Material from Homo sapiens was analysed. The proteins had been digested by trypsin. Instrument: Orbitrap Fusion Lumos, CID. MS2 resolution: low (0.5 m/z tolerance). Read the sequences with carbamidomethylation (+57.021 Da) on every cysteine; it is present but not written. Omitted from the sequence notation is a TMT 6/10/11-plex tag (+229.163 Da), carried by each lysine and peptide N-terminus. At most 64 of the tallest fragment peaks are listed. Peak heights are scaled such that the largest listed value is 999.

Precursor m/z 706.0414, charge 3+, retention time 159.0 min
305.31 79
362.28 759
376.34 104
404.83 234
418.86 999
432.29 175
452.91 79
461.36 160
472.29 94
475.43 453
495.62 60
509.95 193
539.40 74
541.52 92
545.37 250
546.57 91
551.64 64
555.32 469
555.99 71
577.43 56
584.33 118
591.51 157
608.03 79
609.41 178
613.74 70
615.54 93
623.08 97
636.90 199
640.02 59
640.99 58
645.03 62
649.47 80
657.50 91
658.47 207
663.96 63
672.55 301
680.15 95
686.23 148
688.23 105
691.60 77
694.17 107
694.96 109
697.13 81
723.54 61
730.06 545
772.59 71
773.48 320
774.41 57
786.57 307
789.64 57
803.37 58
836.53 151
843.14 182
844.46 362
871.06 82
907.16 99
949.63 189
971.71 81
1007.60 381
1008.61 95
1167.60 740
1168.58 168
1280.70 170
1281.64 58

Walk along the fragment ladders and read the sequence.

Given a precursor m/z of 706.0414 and a charge of 3+, the neutral mass equals 2115.102 Da.

y fragments, read from the C-terminus, starting with one water and one proton (19.018):
y? 432.29: +413.27 = residues not identified by this step
y? 545.37: +113.08 = L/I
y? 658.47: +113.10 = L/I
y? 773.48: +115.01 = D
y? 844.46: +70.98 = A
y? 1007.60: +163.14 = Y
y? 1167.60: +160.00 = C(+57.02)
y? 1280.70: +113.10 = L/I
What is left from the last y ion to MH+: 835.41 = residues not identified by this step

Stepping through the b ions from the N-terminus, beginning from a proton (1.007):
b2 472.29: +471.28 = perhaps E + L/I, or N + Q, after taking off the terminal +229.16 (order unknown)
b3 609.41: +137.12 = H
b4 723.54: +114.13 = N
b5 836.53: +112.99 = L/I
b6 949.63: +113.10 = L/I

Result: {471.28}HNLLCYADLL{413.27}, incomplete where a mass is shown. Leu and Ile weigh the same, so both are written L.

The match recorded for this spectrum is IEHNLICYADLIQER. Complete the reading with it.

471.28 Da is [+229.1629]-IE, whose residues add up to 471.290.
413.27 Da is QER, whose residues add up to 413.202.
The whole peptide comes to 2115.099 Da, against 2115.102 measured.

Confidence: 99%
Interpreted peaks:
m/z 305.31: b3²⁺
m/z 362.28: b4²⁺
m/z 418.86: b5²⁺
m/z 432.29: y3
m/z 472.29: b2
m/z 475.43: b6²⁺
m/z 545.37: y4
m/z 546.57: y4 isotope
m/z 555.32: b7²⁺
m/z 584.33: y9²⁺
m/z 609.41: b3
m/z 636.90: b8²⁺
m/z 658.47: y5
m/z 672.55: b9²⁺
m/z 723.54: b4
m/z 730.06: b10²⁺
m/z 773.48: y6
m/z 774.41: y6 isotope
m/z 786.57: b11²⁺
m/z 836.53: b5
m/z 843.14: b12²⁺
m/z 844.46: y7
m/z 907.16: b13²⁺
m/z 949.63: b6
m/z 971.71: b14²⁺
m/z 1007.60: y8
m/z 1008.61: y8 isotope
m/z 1167.60: y9
m/z 1168.58: y9 isotope
m/z 1280.70: y10
m/z 1281.64: y10 isotope